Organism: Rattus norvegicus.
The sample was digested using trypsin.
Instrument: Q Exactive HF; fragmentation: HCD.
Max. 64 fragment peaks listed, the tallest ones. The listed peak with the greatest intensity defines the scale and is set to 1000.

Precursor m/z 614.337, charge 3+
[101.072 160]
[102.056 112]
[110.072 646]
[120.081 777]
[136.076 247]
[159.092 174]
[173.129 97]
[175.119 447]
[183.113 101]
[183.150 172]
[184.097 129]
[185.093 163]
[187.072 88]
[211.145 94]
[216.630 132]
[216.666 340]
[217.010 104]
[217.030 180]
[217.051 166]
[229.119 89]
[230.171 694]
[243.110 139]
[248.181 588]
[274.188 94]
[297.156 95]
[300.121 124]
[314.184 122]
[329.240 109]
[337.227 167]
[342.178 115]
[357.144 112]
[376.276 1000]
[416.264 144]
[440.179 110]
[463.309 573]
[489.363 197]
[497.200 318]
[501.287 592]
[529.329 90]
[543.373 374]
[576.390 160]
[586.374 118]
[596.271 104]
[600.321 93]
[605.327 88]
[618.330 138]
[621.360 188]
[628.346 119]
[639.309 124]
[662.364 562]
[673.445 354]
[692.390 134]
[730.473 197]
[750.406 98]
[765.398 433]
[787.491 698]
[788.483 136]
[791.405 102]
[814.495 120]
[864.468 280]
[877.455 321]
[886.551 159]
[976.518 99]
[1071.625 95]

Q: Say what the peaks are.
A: 376.276 y1 | 463.309 y2 | 576.390 y3 | 673.445 y4 | 337.227 y4++ | 730.473 y5 | 787.491 y6 | 886.551 y7 | 1071.625 y10 | 864.468 y18++ | 185.093 b2 | 300.121 b3 | 357.144 b4 | 440.179 b5-H2O | 497.200 b6-H2O | 596.271 b7-H2O | 243.110 internal-GGGA | 230.171 intact tag

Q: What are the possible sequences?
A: [Acetyl]-AADGTGVVGGGAVGGPLSK[TMT6plex]
Estimated confidence: 0.99

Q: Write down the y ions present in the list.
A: y1, y2, y3, y4, y5, y6, y7, y10 and y18.